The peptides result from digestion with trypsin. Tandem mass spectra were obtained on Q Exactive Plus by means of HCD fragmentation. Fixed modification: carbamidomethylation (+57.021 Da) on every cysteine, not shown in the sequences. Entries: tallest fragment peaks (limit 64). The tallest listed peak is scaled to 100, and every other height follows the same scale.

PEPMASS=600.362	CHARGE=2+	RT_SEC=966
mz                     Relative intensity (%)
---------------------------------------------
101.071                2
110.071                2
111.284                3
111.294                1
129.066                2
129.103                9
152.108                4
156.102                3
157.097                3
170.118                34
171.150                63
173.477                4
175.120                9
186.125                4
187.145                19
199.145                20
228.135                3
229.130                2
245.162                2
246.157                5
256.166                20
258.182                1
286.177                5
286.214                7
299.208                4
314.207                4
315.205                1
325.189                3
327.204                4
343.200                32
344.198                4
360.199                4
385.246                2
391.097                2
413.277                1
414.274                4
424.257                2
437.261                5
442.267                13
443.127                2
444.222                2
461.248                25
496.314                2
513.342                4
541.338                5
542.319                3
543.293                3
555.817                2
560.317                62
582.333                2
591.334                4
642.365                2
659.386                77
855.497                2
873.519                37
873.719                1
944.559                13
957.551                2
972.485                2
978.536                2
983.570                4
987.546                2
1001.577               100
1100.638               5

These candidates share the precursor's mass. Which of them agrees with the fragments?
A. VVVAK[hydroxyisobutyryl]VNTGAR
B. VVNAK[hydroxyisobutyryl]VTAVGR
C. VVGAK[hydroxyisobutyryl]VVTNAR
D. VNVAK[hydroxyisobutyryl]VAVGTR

Answer: C (VVGAK[hydroxyisobutyryl]VVTNAR). Matches (b and y ions) = 5 for A, 4 for B, 15 for C and 2 for D.

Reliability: 90%
Peak labels:
  175.120 y1
  246.157 y2
  360.199 y3
  461.248 y4
  560.317 y5
  659.386 y6
  873.519 y7
  437.261 y7^2+
  944.559 y8
  1001.577 y9
  1100.638 y10
  199.145 b2
  256.166 b3
  327.204 b4
  541.338 b5
  229.130 y2-NH3
  444.222 y4-NH3
  543.293 y5-NH3
  642.365 y6-NH3
  983.570 y9-H2O
  542.319 y10-NH3^2+
  171.150 a2
  299.208 a4
  513.342 a5
  101.071 int. GA-CO
  129.066 int. GA
  129.103 int. VG-CO
  157.097 int. VG
  228.135 int. VGA
  258.182 int. AK[hydroxyisobutyryl]-CO
  286.177 int. AK[hydroxyisobutyryl]
  286.214 int. K[hydroxyisobutyryl]V-CO
  314.207 int. K[hydroxyisobutyryl]V
  343.200 int. GAK[hydroxyisobutyryl]
  385.246 int. AK[hydroxyisobutyryl]V
  413.277 int. K[hydroxyisobutyryl]VV
  442.267 int. VGAK[hydroxyisobutyryl]